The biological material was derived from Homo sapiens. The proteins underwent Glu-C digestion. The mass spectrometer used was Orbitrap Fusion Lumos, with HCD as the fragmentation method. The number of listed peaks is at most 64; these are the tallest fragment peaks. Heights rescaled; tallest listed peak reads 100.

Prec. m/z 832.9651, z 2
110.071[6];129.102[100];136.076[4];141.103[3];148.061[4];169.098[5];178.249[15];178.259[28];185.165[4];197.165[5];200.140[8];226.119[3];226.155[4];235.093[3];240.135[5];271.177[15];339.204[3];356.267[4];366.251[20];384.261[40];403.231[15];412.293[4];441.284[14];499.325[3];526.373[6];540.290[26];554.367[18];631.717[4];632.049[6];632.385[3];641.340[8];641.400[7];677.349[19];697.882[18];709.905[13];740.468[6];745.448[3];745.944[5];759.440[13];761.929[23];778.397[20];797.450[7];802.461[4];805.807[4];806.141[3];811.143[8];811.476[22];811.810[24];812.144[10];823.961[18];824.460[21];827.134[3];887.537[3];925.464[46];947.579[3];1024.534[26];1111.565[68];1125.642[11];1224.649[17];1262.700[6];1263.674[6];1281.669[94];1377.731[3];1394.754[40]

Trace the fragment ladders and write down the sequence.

Given a precursor m/z of 832.9651 and a charge of 2+, the neutral mass equals 1663.916 Da.

y ions read from the C-terminal end; the starting point is water plus a proton (19.018):
y1 148.061: +129.043 = E
y3 403.231: +255.170 = a gap consistent with R + V
y4 540.290: +137.059 = H
y5 677.349: +137.059 = H
y6 778.397: +101.048 = T
y7 925.464: +147.067 = F
y8 1024.534: +99.070 = V
y9 1111.565: +87.031 = S
y10 1224.649: +113.084 = L/I
y11 1281.669: +57.020 = G
y12 1394.754: +113.085 = L/I
From the end of the y ladder to the whole peptide (MH+): 270.17 = a gap (residues unknown)

Here is the b series, read from the N-terminus and starting from a proton (1.007):
b? 271.177: +270.170 = a gap (residues unknown)
b? 384.261: +113.084 = L/I
b? 441.284: +57.023 = G
b? 554.367: +113.083 = L/I
b? 641.400: +87.033 = S
b? 740.468: +99.068 = V
b? 887.537: +147.069 = F
b? 1125.642: +238.105 = a gap consistent with H + T
b? 1262.700: +137.058 = H
Interval from the last b ion to the full peptide (MH+ less H2O): 384.21 = a gap (residues unknown)

These steps get as far as <gap 270.170>LGLSVFTHH<gap 255.170>E, leaving the gaps open. Read L as L or I.

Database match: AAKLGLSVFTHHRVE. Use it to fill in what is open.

The gap of 270.170 is AAK, calculated 270.169.
The gap of 255.170 is RV, calculated 255.170.
Calculated mass 1663.916 Da; observed 1663.916 Da.

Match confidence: 99%
Peaks accounted for:
mz,ion
148.061,y1+
403.231,y3+
540.290,y4+
677.349,y5+
778.397,y6+
925.464,y7+
1024.534,y8+
1111.565,y9+
1224.649,y10+
1281.669,y11+
641.340,y11++
1394.754,y12+
697.882,y12++
761.929,y13++
797.450,y14++
271.177,b3+
384.261,b4+
441.284,b5+
554.367,b6+
641.400,b7+
740.468,b8+
887.537,b9+
1125.642,b11+
1262.700,b12+
709.905,b13++
759.440,b14++
1377.731,y12-NH3+
366.251,b4-H2O+
356.267,a4+
526.373,a6+
823.961,prec-H2O++
824.460,prec-NH3++
200.140,int(AK)
412.293,int(KLGL)
110.071,Imm-H